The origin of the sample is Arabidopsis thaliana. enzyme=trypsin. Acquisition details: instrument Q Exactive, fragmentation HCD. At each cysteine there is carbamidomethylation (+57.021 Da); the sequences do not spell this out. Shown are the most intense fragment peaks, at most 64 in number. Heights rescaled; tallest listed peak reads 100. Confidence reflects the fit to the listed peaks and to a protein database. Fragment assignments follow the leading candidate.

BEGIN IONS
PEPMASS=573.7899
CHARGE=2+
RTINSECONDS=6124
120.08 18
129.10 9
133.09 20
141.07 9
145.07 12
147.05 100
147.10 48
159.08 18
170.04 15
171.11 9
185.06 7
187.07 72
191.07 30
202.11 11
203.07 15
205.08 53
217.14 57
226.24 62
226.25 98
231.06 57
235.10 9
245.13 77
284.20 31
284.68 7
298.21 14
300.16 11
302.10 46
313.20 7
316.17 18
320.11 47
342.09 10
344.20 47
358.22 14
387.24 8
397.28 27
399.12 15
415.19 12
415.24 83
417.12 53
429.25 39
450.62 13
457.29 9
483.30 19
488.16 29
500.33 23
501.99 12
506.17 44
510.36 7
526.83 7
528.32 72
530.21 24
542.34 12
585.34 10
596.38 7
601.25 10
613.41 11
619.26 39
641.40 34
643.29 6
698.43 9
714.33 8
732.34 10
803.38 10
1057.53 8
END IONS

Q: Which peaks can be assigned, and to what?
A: [(205.08, "y(2)"), (320.11, "y(3)"), (506.17, "y(5)"), (619.26, "y(6)"), (732.34, "y(7)"), (803.38, "y(8)"), (245.13, "b(2)"), (344.20, "b(3)"), (415.24, "b(4)"), (528.32, "b(5)"), (641.40, "b(6)"), (698.43, "b(7)"), (1057.53, "b(10)"), (187.07, "y(2)-H2O"), (302.10, "y(3)-H2O"), (488.16, "y(5)-H2O"), (601.25, "y(6)-H2O"), (714.33, "y(7)-H2O"), (217.14, "a(2)"), (387.24, "a(4)"), (500.33, "a(5)"), (613.41, "a(6)"), (171.11, "VA internal"), (203.07, "DD-CO internal"), (231.06, "DD internal"), (284.20, "LVA internal"), (298.21, "ALL internal"), (300.16, "LGE internal"), (397.28, "LVAL internal"), (415.19, "LGED internal"), (417.12, "GEDD internal")]

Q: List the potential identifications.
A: MLVALLGEDDA (high, 99%)

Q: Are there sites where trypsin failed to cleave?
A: There are none.